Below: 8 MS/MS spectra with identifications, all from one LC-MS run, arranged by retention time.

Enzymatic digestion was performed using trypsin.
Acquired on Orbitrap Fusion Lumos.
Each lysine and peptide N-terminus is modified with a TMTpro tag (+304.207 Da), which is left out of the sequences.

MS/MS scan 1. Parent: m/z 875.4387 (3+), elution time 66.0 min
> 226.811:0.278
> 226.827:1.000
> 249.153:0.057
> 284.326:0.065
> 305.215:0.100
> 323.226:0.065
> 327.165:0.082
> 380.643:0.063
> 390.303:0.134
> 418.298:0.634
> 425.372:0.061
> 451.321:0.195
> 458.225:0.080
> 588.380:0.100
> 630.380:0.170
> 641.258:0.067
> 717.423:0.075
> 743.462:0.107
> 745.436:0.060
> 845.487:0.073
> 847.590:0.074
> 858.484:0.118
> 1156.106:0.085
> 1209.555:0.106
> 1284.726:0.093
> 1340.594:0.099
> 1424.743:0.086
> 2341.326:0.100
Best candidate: TWMGDEANMPQTLQEHK (90%)
Mods: only the fixed ones; Precursor mass error: -2.9 ppm; Backbone bonds with an ion: 6 of 16
Peaks accounted for:
| m/z | ion |
|---|---|
| 451.321 | y1 |
| 1209.555 | b8 |
| 305.215 | whole tag |
| 588.380 | y2 |
| 1340.594 | b9 |
| 1284.726 | y8 |
| 717.423 | y3 |
| 845.487 | y4 |

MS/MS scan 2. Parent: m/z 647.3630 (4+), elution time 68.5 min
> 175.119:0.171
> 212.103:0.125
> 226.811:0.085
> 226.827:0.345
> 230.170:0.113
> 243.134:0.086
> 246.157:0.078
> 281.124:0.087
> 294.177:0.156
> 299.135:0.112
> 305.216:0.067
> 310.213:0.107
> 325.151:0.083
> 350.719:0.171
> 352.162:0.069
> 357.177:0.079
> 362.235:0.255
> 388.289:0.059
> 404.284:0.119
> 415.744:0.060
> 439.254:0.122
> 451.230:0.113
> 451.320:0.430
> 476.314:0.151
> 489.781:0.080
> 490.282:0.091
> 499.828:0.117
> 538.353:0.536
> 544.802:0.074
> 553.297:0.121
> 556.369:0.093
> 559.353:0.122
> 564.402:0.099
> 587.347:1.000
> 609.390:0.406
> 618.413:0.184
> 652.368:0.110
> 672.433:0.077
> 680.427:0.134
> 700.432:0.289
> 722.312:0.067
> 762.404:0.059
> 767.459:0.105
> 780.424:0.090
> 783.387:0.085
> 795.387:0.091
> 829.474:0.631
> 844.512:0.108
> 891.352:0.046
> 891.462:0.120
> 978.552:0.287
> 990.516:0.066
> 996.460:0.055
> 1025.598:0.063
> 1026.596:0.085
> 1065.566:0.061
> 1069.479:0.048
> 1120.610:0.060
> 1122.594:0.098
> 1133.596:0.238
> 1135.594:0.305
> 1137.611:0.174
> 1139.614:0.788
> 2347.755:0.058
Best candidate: GPQIEPVLENVQPNSAASK (99%)
Mods: only the fixed ones; Precursor mass error: -3.1 ppm; Backbone bonds with an ion: 11 of 18
Peaks accounted for:
| m/z | ion |
|---|---|
| 587.347 | b3 |
| 829.474 | b5 |
| 538.353 | y2 |
| 451.320 | y1 |
| 609.390 | y3 |
| 700.432 | b4 |
| 978.552 | y7 |
| 362.235 | b1 |
| 680.427 | y4 |
| 212.103 | int. PN |
| 559.353 | a3 |
| 439.254 | int. IEPV |
| 553.297 | int. PVLEN |
| 299.135 | int. PNS |
| 652.368 | int. PVLENV |
| 310.213 | int. PVL |
| 767.459 | y5 |
| 490.282 | y7++ isotope |
| 281.124 | int. PNS-H2O |
| 243.134 | int. IE |
| 489.781 | y7++ |
| 357.177 | int. LEN |
| 672.433 | a4 |
| 544.802 | y8-H2O++ |
| 305.216 | whole tag |
| 1025.598 | b7 |

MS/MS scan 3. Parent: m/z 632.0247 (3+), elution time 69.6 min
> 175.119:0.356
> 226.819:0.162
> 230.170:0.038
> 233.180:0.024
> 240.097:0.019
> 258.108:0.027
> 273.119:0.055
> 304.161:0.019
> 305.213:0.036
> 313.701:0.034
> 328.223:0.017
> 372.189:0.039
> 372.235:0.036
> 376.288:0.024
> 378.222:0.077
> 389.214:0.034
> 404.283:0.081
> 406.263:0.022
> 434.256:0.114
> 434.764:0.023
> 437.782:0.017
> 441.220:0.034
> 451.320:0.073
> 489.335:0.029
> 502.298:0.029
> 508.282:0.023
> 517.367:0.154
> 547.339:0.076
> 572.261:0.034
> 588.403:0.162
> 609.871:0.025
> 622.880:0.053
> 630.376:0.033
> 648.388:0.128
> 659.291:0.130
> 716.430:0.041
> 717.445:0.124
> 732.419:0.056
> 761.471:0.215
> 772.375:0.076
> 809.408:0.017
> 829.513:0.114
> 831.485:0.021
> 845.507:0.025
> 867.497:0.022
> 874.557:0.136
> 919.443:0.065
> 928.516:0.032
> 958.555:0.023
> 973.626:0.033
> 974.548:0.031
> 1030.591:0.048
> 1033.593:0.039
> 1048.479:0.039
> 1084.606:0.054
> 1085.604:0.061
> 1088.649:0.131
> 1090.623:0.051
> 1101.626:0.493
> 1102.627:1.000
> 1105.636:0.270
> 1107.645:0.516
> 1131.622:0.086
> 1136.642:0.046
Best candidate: IAHELM[Oxidation]ADLEK (90%)
Mods: oxidation on M6; Precursor mass error: -0.2 ppm; Backbone bonds with an ion: 6 of 10
Peaks accounted for:
| m/z | ion |
|---|---|
| 378.222 | b4++ |
| 451.320 | y1 |
| 305.213 | whole tag |
| 313.701 | b3++ |
| 489.335 | b2 |
| 434.764 | b5++ |
| 508.282 | b6++ |
Likely co-fragmented peptide: VLAEQEFLSMHER (3+), giving y1 175.119, y2 304.161, y3 441.220, b2 517.367, y4 572.261, b3 588.403, y5 659.291, b4 717.445, y6 772.375, b5 845.507, y7 919.443, b6 974.548

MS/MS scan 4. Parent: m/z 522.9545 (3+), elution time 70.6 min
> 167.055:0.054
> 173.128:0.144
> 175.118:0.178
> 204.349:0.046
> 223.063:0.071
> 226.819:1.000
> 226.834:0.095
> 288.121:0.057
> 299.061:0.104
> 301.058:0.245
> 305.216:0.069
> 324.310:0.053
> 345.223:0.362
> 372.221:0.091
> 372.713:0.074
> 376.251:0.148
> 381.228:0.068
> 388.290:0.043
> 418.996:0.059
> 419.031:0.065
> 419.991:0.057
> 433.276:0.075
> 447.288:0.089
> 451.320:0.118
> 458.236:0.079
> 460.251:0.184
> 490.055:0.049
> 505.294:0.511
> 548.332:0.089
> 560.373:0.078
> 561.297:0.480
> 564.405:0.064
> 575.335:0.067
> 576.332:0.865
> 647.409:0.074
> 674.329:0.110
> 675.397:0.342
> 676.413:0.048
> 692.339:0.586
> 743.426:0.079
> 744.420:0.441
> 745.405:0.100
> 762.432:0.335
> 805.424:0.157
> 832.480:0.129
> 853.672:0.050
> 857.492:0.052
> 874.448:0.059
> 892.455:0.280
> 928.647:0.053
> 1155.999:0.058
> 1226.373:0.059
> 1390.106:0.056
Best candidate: AEAVSIMTDAVR (99%)
Mods: only the fixed ones; Precursor mass error: +0.6 ppm; Backbone bonds with an ion: 10 of 11
Peaks accounted for:
| m/z | ion |
|---|---|
| 576.332 | b3 |
| 692.339 | y6 |
| 505.294 | b2 |
| 561.297 | y5 |
| 744.420 | b5-H2O |
| 345.223 | y3 |
| 675.397 | b4 |
| 762.432 | b5 |
| 892.455 | y8 |
| 460.251 | y4 |
| 175.118 | y1 |
| 805.424 | y7 |
| 376.251 | b1 |
| 674.329 | y6-H2O |
| 548.332 | a3 |
| 305.216 | whole tag |
| 874.448 | y8-H2O |
| 288.121 | int. TDA |

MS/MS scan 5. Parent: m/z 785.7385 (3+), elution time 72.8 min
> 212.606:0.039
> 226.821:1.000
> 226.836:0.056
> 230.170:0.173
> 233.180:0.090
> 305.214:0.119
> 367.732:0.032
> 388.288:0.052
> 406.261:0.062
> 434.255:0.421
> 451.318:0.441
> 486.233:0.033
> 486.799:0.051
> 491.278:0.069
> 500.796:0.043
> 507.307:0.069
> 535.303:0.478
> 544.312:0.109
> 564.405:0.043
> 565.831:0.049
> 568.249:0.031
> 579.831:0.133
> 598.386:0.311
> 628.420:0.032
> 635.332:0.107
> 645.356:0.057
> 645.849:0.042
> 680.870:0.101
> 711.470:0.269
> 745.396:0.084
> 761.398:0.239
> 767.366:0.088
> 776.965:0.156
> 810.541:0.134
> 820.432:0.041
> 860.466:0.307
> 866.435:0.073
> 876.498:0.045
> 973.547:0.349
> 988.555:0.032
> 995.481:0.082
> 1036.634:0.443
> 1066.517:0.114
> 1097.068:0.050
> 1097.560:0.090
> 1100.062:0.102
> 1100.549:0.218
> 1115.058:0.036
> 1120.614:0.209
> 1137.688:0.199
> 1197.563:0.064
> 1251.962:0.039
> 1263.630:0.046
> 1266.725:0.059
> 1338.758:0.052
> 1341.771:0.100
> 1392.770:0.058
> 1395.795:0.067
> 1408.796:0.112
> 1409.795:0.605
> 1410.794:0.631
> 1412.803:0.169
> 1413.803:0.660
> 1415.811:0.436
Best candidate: RGSGPAGLSAMAEVSEFAGTR (90%)
Mods: only the fixed ones; Precursor mass error: -1.6 ppm; Backbone bonds with an ion: 7 of 20
Peaks accounted for:
| m/z | ion |
|---|---|
| 535.303 | b9-H2O++ |
| 579.831 | b10++ |
| 305.214 | whole tag |
| 1066.517 | y10 |
| 544.312 | b9++ |
| 680.870 | b12++ |
| 767.366 | y7 |
| 745.396 | b13++ |
| 995.481 | y9 |
| 866.435 | y8 |
| 1197.563 | y11 |
| 645.356 | b11++ |
| 500.796 | b8++ |
Likely co-fragmented peptide: ETPEVLFK (2+), giving y1 451.318, y2 598.386, y3 711.470, b4 761.398, y4 810.541, b5 860.466, b6 973.547, y6 1036.634, b7 1120.614, y7 1137.688

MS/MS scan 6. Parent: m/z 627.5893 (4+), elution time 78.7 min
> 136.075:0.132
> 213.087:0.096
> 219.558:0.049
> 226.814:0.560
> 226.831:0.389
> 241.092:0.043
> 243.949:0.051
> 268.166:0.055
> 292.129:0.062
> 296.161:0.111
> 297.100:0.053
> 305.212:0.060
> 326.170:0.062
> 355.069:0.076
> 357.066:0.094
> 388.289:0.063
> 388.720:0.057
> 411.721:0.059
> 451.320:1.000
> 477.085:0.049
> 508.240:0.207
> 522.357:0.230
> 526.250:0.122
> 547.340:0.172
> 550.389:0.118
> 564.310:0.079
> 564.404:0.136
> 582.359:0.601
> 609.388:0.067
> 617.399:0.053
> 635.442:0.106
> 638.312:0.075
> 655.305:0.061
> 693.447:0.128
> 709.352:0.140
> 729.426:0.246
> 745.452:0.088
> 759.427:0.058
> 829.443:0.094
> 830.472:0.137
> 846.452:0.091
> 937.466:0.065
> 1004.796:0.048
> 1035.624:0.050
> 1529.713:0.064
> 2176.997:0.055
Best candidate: M[Oxidation]ADAIDAYQPDYVVLAK (90%)
Mods: oxidation on M1; Precursor mass error: +0.3 ppm; Backbone bonds with an ion: 6 of 16
Peaks accounted for:
| m/z | ion |
|---|---|
| 451.320 | y1 |
| 522.357 | y2 |
| 709.352 | b4 |
| 136.075 | immonium Y |
| 635.442 | y3 |
| 638.312 | b3 |
| 937.466 | b6 |
| 305.212 | whole tag |

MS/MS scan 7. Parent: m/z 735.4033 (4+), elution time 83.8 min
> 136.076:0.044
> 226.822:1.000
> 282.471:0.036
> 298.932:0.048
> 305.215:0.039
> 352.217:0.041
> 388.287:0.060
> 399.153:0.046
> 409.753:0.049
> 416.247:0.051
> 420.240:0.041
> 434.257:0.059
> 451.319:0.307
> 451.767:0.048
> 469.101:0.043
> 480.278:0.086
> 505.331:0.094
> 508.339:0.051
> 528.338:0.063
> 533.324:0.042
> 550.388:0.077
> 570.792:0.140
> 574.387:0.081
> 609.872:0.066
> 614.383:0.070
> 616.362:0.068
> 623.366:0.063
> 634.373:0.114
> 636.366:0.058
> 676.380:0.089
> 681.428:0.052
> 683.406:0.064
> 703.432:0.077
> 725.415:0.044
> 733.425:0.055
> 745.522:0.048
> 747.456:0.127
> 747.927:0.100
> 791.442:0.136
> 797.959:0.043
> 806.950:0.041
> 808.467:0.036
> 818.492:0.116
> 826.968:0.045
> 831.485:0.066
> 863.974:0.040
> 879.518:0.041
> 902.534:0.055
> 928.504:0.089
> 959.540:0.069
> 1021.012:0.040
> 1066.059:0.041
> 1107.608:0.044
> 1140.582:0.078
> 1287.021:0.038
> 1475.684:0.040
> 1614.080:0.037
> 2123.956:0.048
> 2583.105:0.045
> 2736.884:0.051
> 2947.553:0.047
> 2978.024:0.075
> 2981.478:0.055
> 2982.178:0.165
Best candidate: GVLEQAGVNVDSVILPDGEQYK (90%)
Mods: only the fixed ones; Precursor mass error: -3.5 ppm; Backbone bonds with an ion: 10 of 21
Peaks accounted for:
| m/z | ion |
|---|---|
| 451.319 | y1 |
| 570.792 | y7++ |
| 928.504 | y5 |
| 574.387 | b3 |
| 1140.582 | y7 |
| 703.432 | b4 |
| 614.383 | y2 |
| 959.540 | b7 |
| 831.485 | b5 |
| 733.425 | y10++ |
| 902.534 | b6 |
| 399.153 | int. PDGE |
| 136.076 | immonium Y |
| 725.415 | y3-NH3 |
| 305.215 | whole tag |

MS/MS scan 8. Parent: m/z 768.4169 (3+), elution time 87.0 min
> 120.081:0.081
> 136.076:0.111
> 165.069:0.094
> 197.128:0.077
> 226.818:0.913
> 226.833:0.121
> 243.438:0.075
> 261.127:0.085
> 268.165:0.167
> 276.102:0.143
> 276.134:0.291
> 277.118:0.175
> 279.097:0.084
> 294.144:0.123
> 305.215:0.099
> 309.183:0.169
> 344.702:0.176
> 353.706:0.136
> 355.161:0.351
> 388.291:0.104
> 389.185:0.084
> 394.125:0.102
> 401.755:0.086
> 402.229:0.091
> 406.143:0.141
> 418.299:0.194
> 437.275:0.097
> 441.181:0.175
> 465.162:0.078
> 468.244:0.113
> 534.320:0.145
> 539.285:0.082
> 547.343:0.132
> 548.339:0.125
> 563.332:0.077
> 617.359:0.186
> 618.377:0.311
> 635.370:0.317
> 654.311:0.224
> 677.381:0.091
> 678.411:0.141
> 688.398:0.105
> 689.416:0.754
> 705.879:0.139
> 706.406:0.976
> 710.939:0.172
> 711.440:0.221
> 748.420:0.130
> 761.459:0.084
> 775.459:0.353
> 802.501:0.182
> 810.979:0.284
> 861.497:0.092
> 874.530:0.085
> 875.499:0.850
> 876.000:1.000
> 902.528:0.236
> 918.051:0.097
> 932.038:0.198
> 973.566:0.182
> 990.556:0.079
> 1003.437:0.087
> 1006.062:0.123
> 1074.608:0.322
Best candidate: IEAALADKEAELM[Oxidation]QF (99%)
Mods: oxidation on M13; Precursor mass error: -3.8 ppm; Backbone bonds with an ion: 11 of 14
Peaks accounted for:
| m/z | ion |
|---|---|
| 876.000 | b11++ isotope |
| 875.499 | b11++ |
| 689.416 | b4 |
| 775.459 | b9++ |
| 618.377 | b3 |
| 276.134 | y2-H2O |
| 810.979 | b10++ |
| 711.440 | b8++ isotope |
| 932.038 | b12++ |
| 418.299 | b1 |
| 802.501 | b5 |
| 277.118 | y2-NH3 |
| 441.181 | y3 |
| 710.939 | b8++ |
| 547.343 | b2 |
| 748.420 | int. ADKE |
| 294.144 | y2 |
| 305.215 | whole tag |
| 677.381 | int. DKE |
| 389.185 | int. LM[Oxidation]Q |
| 120.081 | immonium F |